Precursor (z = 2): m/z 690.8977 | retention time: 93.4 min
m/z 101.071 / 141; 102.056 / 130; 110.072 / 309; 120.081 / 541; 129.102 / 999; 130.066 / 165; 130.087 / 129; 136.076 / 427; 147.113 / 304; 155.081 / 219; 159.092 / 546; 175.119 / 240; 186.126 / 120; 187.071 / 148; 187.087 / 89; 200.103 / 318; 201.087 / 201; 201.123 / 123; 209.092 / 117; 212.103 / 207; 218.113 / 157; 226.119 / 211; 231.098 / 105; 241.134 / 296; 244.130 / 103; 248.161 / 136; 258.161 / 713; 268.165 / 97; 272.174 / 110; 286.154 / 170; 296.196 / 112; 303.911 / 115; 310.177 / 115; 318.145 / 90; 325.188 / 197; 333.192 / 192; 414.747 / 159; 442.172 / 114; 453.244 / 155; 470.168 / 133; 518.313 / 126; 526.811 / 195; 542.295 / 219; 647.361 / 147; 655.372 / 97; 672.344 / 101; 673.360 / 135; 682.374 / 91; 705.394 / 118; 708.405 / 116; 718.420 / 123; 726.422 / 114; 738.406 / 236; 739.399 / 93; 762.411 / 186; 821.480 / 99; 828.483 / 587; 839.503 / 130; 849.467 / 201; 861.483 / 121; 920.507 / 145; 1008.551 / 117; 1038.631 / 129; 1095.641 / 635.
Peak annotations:
ion	m/z
y1 +K	147.113
y8	828.483
y8²⁺	414.747
y10 +PL	1038.631
y11 +G	1095.641
b2 +WV	286.154
y1-H2O	129.102
y1-NH3	130.087
y2-NH3	201.123
a2	258.161
internal GPL	268.165
imm E	102.056
imm W	159.092
ID: WVGPLPVEATLAK - probable, 90%
Theoretical neutral mass: 1379.7813 Da; Precursor mass error: -0.3 ppm; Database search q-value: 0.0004; From protein: Peptidylprolyl isomerase domain and WD repeat-containing protein 1 (Ppwd1, Q8CEC6); Organism: Mus musculus; Stretches of unproven order: W1-V2, P4-L5, P6-A12

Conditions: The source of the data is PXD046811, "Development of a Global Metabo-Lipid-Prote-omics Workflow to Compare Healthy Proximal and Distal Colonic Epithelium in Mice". Origin (species): Mus musculus. Experimental condition: genotype: wild type; health: healthy. Cleaved with trypsin. MS2 spectra: HCD, acquired on Q Exactive HF-X.